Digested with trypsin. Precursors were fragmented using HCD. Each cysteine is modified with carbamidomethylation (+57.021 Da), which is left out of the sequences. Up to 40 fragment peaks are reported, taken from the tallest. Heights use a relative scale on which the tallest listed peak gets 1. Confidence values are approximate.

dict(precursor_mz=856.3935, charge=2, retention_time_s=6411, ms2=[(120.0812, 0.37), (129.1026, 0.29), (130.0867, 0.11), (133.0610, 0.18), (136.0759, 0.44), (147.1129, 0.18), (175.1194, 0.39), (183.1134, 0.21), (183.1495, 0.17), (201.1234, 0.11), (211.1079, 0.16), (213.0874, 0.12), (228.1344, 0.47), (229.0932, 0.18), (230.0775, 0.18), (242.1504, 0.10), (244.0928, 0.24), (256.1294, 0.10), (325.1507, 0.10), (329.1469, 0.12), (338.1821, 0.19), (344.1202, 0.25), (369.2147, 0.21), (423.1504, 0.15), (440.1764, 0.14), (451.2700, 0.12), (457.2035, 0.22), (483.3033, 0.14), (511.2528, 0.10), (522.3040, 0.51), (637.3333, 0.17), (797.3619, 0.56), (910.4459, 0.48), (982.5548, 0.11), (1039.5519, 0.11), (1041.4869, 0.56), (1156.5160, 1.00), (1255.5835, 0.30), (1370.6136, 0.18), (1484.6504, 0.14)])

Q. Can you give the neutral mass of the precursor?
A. 1710.772 Da, calculated as (m/z − 1.00728) × 2.

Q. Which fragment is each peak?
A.
y1: 175.1194
y2: 338.1821
y3: 451.2700
y4: 522.3040
y5: 637.3333
y6: 797.3619
y7: 910.4459
y8: 1041.4869
y9: 1156.5160
y10: 1255.5835
y11: 1370.6136
y12: 1484.6504
b2: 228.1344
b4: 457.2035
b2-NH3: 211.1079
b3-NH3: 325.1507
b4-NH3: 440.1764
internal NN: 229.0932
internal ND: 230.0775
internal NDV: 329.1469
internal NND: 344.1202
immonium Y: 136.0759

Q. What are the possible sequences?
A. LNNDVDMLCDALYR (high, 99%)

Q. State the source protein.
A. HAUS augmin-like complex subunit 3 (Haus3, Q8QZX2), residues 503 to 516.

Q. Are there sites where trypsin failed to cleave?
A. No site was missed.